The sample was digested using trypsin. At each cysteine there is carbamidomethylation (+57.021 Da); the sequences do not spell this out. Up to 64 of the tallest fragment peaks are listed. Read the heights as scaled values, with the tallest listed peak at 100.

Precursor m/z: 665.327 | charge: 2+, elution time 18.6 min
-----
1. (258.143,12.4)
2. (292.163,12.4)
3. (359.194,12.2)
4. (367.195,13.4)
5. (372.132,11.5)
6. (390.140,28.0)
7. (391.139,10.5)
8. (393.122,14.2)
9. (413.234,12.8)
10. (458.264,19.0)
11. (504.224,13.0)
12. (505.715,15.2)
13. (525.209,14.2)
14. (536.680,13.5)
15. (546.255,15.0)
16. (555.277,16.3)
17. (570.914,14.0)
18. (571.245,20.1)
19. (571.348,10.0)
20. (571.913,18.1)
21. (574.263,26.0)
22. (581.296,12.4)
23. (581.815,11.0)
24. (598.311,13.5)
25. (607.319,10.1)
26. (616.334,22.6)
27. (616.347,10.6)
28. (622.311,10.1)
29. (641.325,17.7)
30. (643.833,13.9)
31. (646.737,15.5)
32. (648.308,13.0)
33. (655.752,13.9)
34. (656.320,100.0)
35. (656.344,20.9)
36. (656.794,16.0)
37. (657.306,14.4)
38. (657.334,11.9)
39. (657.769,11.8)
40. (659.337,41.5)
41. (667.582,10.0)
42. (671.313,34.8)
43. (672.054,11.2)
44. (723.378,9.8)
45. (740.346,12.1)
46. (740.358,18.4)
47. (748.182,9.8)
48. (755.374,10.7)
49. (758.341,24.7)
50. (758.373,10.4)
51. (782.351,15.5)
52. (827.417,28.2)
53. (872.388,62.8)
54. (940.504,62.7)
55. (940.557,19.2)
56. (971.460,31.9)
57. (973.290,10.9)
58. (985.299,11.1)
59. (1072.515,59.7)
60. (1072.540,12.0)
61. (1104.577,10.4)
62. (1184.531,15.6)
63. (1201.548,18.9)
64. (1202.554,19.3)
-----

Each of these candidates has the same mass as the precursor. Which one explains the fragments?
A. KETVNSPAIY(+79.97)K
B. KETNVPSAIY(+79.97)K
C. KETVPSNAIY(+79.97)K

A. Series b and y, matched ions: 14 for A, 10 for B and 11 for C.

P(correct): 0.99
Ions assigned: b2 258.143, b3 359.194, y2-H2O 372.132, y2 390.140, b4 458.264, internal PAIY(+79.97) 525.209, b5-NH3 555.277, y4 574.263, precursor-H3PO4²⁺ 616.334, b6-H2O 641.325, precursor-H2O²⁺ 656.320, b6 659.337, y5 671.313, y6-H2O 740.346, y6 758.341, b8 827.417, y7 872.388, b9 940.504, y8 971.460, y9 1072.515, y10-NH3 1184.531, y10 1201.548, y10 iso1 1202.554